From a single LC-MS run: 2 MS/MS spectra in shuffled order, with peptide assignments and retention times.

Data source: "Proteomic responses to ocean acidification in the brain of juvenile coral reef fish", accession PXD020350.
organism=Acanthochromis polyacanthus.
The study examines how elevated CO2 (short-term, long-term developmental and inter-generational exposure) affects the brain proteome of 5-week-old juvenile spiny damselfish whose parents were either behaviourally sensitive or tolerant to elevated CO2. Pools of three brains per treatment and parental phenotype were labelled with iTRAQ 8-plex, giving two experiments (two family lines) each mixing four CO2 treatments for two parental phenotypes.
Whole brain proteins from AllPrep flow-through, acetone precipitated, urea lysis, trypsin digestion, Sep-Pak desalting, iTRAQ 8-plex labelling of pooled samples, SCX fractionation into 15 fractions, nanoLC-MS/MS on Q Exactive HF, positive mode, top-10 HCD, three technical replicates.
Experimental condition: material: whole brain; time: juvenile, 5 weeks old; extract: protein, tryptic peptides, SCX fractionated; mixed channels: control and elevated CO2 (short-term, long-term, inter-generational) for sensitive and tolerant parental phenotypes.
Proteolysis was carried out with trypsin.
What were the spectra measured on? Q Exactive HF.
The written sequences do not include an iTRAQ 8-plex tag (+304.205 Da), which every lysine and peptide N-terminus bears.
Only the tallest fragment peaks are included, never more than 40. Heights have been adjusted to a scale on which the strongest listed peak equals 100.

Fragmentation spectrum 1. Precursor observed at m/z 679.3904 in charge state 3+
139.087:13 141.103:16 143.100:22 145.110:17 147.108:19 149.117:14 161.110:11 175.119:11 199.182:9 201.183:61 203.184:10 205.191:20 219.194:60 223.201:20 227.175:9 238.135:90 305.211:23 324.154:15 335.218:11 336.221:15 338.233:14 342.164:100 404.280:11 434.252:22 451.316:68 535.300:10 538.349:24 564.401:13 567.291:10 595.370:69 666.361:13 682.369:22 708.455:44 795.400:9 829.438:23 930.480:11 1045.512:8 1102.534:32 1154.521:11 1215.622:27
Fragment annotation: cleaved tag (305.21), b1 (434.25), y1 (451.32), b2 (535.30), y2 (538.35), y3 (595.37), b3 (682.37), y4 (708.46), b4 (829.44), b5 (930.48), b6 (1045.51), b7 (1102.53), b8 (1215.62)
Top candidate: ETFFTN(deam)GLILGSK - confident, 99%
RT (min): 34.9

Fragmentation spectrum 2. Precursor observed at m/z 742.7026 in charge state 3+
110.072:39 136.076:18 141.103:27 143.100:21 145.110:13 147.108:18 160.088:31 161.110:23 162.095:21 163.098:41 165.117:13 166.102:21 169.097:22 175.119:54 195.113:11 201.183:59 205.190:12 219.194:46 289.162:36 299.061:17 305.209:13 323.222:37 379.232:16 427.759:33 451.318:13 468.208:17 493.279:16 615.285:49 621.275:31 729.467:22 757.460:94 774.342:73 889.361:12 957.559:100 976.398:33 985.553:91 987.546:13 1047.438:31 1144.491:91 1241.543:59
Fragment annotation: imm(Y) (136.08), int(AP-CO) (141.10), int(AP) (169.10), y1 (175.12), int(PP) (195.11), cleaved tag (305.21), b5^2+ (379.23), b6^2+ (427.76), int(PPASN(deam)) (468.21), b7^2+ (493.28), y11^2+ (621.28), a5 (729.47), b5 (757.46), y6 (774.34), y7 (889.36), a7 (957.56), y8 (976.40), b7 (985.55), y9 (1047.44), y10 (1144.49), y11 (1241.54)
Top candidate: RAPGAPMPPASN(deam)GYSYER - confident, 98%
RT (min): 17.5